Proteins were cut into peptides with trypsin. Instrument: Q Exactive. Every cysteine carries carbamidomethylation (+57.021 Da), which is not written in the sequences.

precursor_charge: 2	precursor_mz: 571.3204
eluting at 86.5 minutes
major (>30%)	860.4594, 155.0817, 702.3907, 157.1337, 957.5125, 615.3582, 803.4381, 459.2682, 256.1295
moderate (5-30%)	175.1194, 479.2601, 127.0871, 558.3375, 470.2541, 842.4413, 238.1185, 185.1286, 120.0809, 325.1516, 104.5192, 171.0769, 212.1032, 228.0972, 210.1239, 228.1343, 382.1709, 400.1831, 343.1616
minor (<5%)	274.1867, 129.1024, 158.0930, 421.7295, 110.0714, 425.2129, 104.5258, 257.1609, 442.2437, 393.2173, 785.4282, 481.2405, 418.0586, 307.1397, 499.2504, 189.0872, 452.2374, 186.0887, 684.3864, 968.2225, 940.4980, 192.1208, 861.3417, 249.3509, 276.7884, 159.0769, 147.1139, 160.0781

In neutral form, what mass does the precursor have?
Computed: 1140.626 Da. Method: (m/z − 1.00728) × 2.

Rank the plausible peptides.
ALPGTSGVGQVR, secure, 99%

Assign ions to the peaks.
175.1194 y1
274.1867 y2
459.2682 y4
558.3375 y5
615.3582 y6
702.3907 y7
803.4381 y8
860.4594 y9
957.5125 y10
479.2601 y10²⁺
185.1286 b2
158.0930 y1-NH3
257.1609 y2-NH3
442.2437 y4-NH3
684.3864 y7-H2O
785.4282 y8-H2O
393.2173 y8-H2O²⁺
842.4413 y9-H2O
421.7295 y9-H2O²⁺
470.2541 y10-H2O²⁺
157.1337 a2
127.0871 internal PG-CO
155.0817 internal PG
159.0769 internal GT
171.0769 internal TS-H2O
186.0887 internal GQ
189.0872 internal TS
228.1343 internal QV
238.1185 internal PGT-H2O
256.1295 internal PGT
343.1616 internal PGTS
400.1831 internal PGTSG
499.2504 internal PGTSGV